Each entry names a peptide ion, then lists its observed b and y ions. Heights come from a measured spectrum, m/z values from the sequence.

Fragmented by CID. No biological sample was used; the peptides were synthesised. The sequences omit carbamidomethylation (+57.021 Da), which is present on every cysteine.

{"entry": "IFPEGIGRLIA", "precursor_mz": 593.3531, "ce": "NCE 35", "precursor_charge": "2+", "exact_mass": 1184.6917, "peaks": [[203.139,8,"y2"],[261.160,53,"b2"],[316.223,6,"y3"],[350.229,1,"y7++"],[358.213,3,"b3"],[414.751,1,"y8++"],[435.745,7,"b8++"],[463.277,1000,"y9++"],[472.324,14,"y4"],[487.255,5,"b4"],[492.287,142,"b9++"],[529.346,51,"y5"],[536.811,20,"y10++"],[544.277,5,"b5"],[548.829,513,"b10++"],[642.430,6,"y6"],[657.361,34,"b6"],[699.451,24,"y7"],[828.494,3,"y8"],[870.483,25,"b8"],[925.547,172,"y9"],[983.567,86,"b9"],[1072.615,1,"y10"]]}

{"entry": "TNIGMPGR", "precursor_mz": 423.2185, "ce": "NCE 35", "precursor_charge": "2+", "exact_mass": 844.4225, "peaks": [[175.119,4,"y1"],[216.098,467,"b2"],[230.620,1,"y4++"],[232.140,7,"y2"],[315.673,34,"y6++"],[329.182,756,"b3"],[329.193,756,"y3"],[372.695,23,"y7++"],[386.203,55,"b4"],[460.234,119,"y4"],[517.244,1000,"b5"],[517.255,1000,"y5"],[614.297,2,"b6"],[630.339,442,"y6"],[671.318,1,"b7"],[744.382,3,"y7"]]}

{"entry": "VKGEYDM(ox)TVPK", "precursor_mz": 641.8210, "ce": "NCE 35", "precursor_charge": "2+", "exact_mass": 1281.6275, "peaks": [[228.171,134,"b2"],[244.166,237,"y2"],[285.192,6,"b3"],[343.234,60,"y3"],[414.235,30,"b4"],[420.184,1,"b7++"],[435.207,5,"y7++"],[444.282,13,"y4"],[470.708,7,"b8++"],[528.239,17,"y9++"],[568.768,4,"b10++"],[577.298,23,"b5"],[591.317,163,"y5"],[592.287,385,"y10++"],[692.325,139,"b6"],[706.344,87,"y6"],[839.360,14,"b7"],[869.407,147,"y7"],[940.408,49,"b8"],[998.450,43,"y8"],[1039.476,624,"b9"],[1055.471,1000,"y9"],[1136.529,7,"b10"],[1183.566,5,"y10"]]}

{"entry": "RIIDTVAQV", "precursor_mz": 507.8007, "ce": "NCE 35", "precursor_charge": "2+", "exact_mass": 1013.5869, "peaks": [[246.145,166,"y2"],[270.192,17,"b2"],[300.179,105,"b5++"],[317.182,155,"y3"],[349.713,123,"b6++"],[383.277,74,"b3"],[385.232,887,"b7++"],[416.250,25,"y4"],[449.261,1000,"b8++"],[517.298,8,"y5"],[599.351,74,"b5"],[632.325,22,"y6"],[698.420,791,"b6"],[745.409,8,"y7"],[769.457,431,"b7"],[897.515,187,"b8"]]}